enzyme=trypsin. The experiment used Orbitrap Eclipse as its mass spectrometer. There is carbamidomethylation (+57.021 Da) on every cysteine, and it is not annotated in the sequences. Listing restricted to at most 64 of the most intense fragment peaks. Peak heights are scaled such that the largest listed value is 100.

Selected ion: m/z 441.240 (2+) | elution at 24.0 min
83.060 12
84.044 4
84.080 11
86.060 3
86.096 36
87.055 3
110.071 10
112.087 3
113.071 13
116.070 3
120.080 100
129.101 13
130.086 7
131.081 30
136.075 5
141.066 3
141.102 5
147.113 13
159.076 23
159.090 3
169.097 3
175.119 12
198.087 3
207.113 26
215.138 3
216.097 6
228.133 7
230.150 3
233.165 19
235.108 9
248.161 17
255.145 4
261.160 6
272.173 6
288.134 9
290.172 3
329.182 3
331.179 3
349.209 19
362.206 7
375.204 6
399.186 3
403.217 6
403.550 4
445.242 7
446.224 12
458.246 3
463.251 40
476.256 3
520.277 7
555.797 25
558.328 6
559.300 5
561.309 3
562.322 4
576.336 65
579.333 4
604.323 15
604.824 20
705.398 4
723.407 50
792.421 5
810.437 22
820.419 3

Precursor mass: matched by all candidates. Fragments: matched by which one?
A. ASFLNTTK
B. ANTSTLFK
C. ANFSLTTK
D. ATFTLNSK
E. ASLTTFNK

Which one? A, ASFLNTTK. Match counts for b and y ions: 9 for A, 2 for B, 4 for C, 3 for D and 6 for E.

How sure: firm, 99%
Matched peaks: K-NH3 immonium = 84.080, L/I immonium = 86.096, N immonium = 87.055, F immonium = 120.080, y_1-H2O = 129.101, y_1-NH3 = 130.086, a_2 = 131.081, b_2-H2O = 141.066, y_1 = 147.113, b_2 = 159.076, int NT-H2O = 198.087, int SF-CO = 207.113, int NT = 216.097, int LN = 228.133, y_2-H2O = 230.150, int FL-CO = 233.165, int SF = 235.108, y_2 = 248.161, int FL = 261.160, b_3-H2O = 288.134, int LNT = 329.182, y_3 = 349.209, y_6++ = 362.206, int FLN = 375.204, y_4-H2O = 445.242, y_4-NH3 = 446.224, y_4 = 463.251, y_5-H2O = 558.328, y_5 = 576.336, y_6-H2O = 705.398, y_6 = 723.407, y_7-H2O = 792.421, y_7 = 810.437